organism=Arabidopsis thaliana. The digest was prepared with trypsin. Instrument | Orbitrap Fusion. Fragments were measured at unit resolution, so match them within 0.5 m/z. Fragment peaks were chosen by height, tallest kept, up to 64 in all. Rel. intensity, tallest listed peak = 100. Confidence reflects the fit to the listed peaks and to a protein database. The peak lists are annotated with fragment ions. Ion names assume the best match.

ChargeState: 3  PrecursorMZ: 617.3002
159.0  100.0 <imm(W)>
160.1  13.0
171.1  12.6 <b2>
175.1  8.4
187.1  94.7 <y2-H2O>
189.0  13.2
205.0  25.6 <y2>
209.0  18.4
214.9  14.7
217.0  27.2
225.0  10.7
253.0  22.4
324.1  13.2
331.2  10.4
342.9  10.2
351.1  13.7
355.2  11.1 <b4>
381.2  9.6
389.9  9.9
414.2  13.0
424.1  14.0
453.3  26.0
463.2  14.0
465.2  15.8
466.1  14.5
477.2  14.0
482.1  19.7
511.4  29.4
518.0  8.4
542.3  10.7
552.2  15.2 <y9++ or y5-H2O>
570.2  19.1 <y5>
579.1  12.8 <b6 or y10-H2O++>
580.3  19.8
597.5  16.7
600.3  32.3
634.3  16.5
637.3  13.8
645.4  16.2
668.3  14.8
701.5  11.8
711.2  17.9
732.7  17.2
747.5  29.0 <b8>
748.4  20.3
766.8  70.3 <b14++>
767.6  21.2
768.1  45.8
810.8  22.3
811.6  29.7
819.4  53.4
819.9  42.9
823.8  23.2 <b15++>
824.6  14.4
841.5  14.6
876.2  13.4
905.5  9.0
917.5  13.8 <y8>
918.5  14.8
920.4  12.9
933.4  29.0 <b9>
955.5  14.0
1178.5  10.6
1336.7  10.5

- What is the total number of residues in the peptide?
  Residues: 17.

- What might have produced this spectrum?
  IGIAHSPAWFEAHDLAD (prob. 99%)

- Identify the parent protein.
  Beta-glucosidase 23 (BGLU23, Q9SR37), residues 268 to 284; the same sequence is also encoded elsewhere (other genes: 2).